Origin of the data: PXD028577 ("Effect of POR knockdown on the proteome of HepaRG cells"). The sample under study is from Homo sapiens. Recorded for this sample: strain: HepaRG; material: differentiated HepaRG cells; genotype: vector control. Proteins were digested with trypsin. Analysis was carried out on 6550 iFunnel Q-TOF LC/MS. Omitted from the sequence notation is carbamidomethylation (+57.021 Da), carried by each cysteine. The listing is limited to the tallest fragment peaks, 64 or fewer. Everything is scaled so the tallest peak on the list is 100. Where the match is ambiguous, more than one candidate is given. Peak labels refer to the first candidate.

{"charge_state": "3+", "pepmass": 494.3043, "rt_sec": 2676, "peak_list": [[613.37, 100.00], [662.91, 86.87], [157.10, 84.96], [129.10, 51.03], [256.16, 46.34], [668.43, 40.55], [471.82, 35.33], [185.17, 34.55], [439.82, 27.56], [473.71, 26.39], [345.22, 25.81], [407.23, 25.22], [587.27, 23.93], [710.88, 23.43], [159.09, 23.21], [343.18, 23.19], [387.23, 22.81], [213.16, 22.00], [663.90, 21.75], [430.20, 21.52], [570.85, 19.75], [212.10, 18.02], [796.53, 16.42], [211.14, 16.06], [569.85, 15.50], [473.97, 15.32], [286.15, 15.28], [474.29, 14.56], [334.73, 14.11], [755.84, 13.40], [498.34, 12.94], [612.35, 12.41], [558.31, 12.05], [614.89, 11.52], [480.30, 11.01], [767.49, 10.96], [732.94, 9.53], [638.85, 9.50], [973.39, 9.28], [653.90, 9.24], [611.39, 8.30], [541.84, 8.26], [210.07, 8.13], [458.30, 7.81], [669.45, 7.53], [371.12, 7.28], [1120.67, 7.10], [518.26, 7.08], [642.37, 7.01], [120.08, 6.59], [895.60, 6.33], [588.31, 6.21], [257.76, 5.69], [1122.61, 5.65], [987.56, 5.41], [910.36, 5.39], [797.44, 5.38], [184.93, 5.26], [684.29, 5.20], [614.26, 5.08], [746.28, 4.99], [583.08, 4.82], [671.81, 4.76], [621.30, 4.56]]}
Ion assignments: a1 129.10 | b1 157.10 | Imm-W 159.09 | internal PI 211.14 | b2 256.16 | y6²⁺ 334.73 | y3 345.22 | b7²⁺ 407.23 | internal VSGW 430.20 | y4 458.30 | y10²⁺ 569.85 | y11²⁺ 613.37 | b12²⁺ 653.90 | y12²⁺ 662.91 | y6 668.43 | y7 796.53 | y8 895.60
Interpretation: (+43.01)-LVSGWVKPIIIGR
How sure: 0.80
Not ruled out: another sequence or form [0.20]